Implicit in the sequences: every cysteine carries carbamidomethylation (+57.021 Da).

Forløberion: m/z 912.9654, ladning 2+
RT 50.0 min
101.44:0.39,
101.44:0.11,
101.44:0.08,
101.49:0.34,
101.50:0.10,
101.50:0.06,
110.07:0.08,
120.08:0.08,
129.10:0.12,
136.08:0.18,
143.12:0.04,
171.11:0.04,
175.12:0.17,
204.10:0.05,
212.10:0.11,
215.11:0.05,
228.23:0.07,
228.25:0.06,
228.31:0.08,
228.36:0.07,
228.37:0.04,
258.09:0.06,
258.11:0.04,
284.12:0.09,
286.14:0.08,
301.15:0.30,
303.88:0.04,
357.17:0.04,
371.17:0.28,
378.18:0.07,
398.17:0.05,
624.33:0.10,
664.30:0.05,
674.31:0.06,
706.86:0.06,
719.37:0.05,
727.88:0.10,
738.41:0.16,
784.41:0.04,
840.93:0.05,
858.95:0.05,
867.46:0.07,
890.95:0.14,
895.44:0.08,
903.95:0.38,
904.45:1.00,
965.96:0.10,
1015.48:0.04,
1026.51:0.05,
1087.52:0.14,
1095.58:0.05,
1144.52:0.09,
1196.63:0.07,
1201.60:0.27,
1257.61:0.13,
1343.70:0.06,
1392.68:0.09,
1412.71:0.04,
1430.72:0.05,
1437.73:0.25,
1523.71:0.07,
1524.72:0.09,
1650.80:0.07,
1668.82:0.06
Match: CPLPRPW(+3.99)ALTFSYGR
P(correct): 85%
Lower-ranked matches: another sequence or form (15%)
Mods: oxidation to kynurenine on W7 | Formula: C84H125N23O21S | Theoretical neutral mass: 1823.9141 Da | Precursor error: +1.2 ppm | Matched intensity: 48% | Cleavages seen: 8 of 14 | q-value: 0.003 | From protein: Fructose-bisphosphate aldolase C (ALDOC, P09972) | Residues: 290-304 | Precursor neutral mass: 1823.916 Da | Order taken from the database: C1-P2, P4-R5, P6-L9, Y13-G14
Fragment ions:
| m/z | ion |
|---|---|
| 175.12 | y1 |
| 1201.60 | y10 |
| 727.88 | y12++ |
| 258.09 | b2 |
| 371.17 | b3 |
| 624.33 | b5 |
| 1095.58 | b9 |
| 1196.63 | b10 |
| 1343.70 | b11 |
| 1430.72 | b12 |
| 1650.80 | b14 |
| 215.11 | y2-NH3 |
| 378.18 | y3-NH3 |
| 1087.52 | y9-NH3 |
| 1437.73 | y12-NH3 |
| 719.37 | y12-NH3++ |
| 1412.71 | b12-H2O |
| 706.86 | b12-H2O++ |
| 903.95 | parent-H2O++ |
| 904.45 | parent-NH3++ |
| 120.08 | immonium F |
| 136.08 | immonium Y |

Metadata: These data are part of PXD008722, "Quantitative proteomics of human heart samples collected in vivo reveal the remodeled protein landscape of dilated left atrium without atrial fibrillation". This one is from Homo sapiens. Sample details: material: right atrium biopsy; clinical group: mitral valve regurgitation; fraction: 7. enzyme=trypsin. Spectra were acquired by HCD fragmentation; the instrument was Q Exactive.